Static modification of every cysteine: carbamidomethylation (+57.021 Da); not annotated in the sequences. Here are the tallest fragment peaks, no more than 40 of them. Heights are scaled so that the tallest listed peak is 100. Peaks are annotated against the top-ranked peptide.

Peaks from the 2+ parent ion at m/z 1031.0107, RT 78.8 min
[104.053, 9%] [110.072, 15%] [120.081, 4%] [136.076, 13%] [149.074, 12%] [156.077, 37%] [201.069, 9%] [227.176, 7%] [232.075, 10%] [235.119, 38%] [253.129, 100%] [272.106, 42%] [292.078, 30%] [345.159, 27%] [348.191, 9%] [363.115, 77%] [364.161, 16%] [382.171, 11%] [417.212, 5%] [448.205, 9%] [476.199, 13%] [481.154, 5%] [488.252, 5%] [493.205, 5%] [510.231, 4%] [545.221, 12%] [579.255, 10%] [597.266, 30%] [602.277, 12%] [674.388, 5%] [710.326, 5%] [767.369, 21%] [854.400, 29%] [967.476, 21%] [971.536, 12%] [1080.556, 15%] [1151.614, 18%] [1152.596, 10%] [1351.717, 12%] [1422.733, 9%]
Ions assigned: y1 +H 156.08, y2 +P 253.13, y3 +E 382.17, y4 +Q 510.23, y5 +S 597.27, y7 +GL 767.37, y8 +S 854.40, y9 +L 967.48, y11 +AL 1151.61, y13 +SL 1351.72, b2 +MC 292.08, b3 +A 363.12, b4 +L 476.20, y2-H2O 235.12, y3-H2O 364.16, y4-NH3 493.21, y5-H2O 579.26, a4 448.21, int LL 227.18, int CA 232.08, int CAL 345.16, int ALY 348.19, imm M 104.05, imm H 110.07, imm Y 136.08
Candidate peptides:
* MCALYASLALLSGLSQEPH (prob. 0.99)
Molecular formula: C90H145N23O28S2; Calculated mass: 2060.0071 Da; Precursor error: -0.1 ppm; Intensity explained: 78%; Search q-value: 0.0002; Protein match: Gasdermin-D (GSDMD, P57764); Residues: 466-484; Measured neutral mass: 2060.007 Da; Order not shown by the fragments: M1-C2, Y5-A6, S7-L8, A9-L10, G13-L14

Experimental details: Source organism: Homo sapiens. Sample conditions: run type: fraction series; material: kidney cortex biopsy, pooled; fraction: gel slice 13. Protein digestion was performed with trypsin. Note that the instrument was Q Exactive HF.